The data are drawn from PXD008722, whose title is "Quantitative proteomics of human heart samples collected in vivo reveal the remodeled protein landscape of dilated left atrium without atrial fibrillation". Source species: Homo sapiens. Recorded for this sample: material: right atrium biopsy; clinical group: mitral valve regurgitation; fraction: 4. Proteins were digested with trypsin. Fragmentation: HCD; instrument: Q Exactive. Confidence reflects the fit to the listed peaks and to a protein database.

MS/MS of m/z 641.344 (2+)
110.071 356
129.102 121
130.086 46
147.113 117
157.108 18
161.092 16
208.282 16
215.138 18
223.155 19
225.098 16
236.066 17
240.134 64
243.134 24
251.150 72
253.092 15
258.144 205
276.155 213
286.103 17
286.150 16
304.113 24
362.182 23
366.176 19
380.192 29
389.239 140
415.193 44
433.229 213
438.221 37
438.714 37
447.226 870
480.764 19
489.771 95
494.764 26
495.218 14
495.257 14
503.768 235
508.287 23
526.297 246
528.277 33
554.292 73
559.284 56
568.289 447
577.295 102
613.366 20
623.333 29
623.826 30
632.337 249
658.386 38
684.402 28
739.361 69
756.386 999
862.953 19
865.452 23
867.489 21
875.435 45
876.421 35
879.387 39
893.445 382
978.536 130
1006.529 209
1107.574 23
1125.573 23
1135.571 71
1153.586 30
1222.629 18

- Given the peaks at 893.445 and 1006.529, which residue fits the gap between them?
  Gap 113.084: leucine or isoleucine (L/I), residue mass 113.084.

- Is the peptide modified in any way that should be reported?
  Nope.

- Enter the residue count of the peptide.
  It has 10 residues.

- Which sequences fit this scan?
  REELLDHLEK - confident

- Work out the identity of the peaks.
  b6+ 756.386
b7++ 447.226
b9++ 568.289
b7+ 893.445
H immonium 110.071
precursor-H2O++ 632.337
y4+ 526.297
b8++ 503.768
y2+ 276.155
b8+ 1006.529
y2-H2O+ 258.144
y3+ 389.239
a8+ 978.536
y1-H2O+ 129.102
y1+ 147.113
y9-H2O++ 554.292
int(HL) 251.150
b9+ 1135.571
b6-NH3+ 739.361
b9-H2O++ 559.284
y1-NH3+ 130.086
b7-H2O+ 875.435
b3+ 415.193
b7-H2O++ 438.221
b7-NH3++ 438.714
b7-NH3+ 876.421
b4+ 528.277
int(HLE) 380.192
b8-H2O++ 494.764
int(EL) 243.134
y4-H2O+ 508.287
y9-H2O+ 1107.574
a7+ 865.452
int(HLE-H2O) 362.182
y9+ 1125.573
y7+ 867.489
int(HL-CO) 223.155
int(LDH) 366.176
int(EL-CO) 215.138
b2+ 286.150
int(DH-CO) 225.098
int(DH) 253.092
b8-NH3++ 495.257
int(DHLE) 495.218

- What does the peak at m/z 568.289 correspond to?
  m/z 568.289 is assigned as b9++, that is, the first 9 residues (REELLDHLE), charge 2+.

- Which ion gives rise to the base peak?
  The peak at m/z 756.386 comes from b6+, that is, the first 6 residues (REELLD), charge 1+.